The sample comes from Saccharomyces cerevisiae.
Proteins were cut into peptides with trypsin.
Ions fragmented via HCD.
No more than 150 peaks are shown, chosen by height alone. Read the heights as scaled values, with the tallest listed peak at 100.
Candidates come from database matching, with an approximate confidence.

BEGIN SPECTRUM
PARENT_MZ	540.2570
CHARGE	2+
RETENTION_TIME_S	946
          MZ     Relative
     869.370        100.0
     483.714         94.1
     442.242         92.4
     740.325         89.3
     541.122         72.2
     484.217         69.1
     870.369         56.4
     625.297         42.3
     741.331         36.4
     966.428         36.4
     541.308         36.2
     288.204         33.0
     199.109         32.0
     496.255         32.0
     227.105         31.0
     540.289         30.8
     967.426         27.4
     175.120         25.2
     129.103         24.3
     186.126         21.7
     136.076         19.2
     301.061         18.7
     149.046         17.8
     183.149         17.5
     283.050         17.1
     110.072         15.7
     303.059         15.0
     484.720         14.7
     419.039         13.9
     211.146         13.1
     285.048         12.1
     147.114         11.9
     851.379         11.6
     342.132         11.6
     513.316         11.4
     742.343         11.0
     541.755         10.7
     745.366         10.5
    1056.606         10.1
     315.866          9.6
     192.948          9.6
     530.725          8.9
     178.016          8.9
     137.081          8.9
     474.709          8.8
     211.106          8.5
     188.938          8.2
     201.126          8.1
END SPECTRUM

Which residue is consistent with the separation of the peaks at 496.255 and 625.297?
A difference of 129.042 is observed; it matches glutamate (E), residue mass 129.043.

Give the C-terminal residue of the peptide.
The residue is arginine (R).

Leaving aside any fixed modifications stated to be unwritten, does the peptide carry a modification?
Negative.

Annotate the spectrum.
869.370 y7, 483.714 y8 2+, 740.325 y6, 484.217 y8 2+ isotope, 870.369 y7 isotope, 625.297 y5, 741.331 y6 isotope, 966.428 y8, 199.109 PE-CO internal, 496.255 y4, 227.105 PE internal, 967.426 y8 isotope, 175.120 y1, 136.076 imm Y, 183.149 a2, 484.720 y8 2+ 2nd isotope, 211.146 b2, 342.132 PED internal, 474.709 y8-H2O 2+

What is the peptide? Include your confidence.
LPEDESYAR 0.99

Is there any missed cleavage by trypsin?
None were missed.

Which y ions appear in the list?
y1, y4, y5, y6, y7 and y8.

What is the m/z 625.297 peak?
The m/z 625.297 peak is y5, meaning the last 5 residues (ESYAR), charge 1+.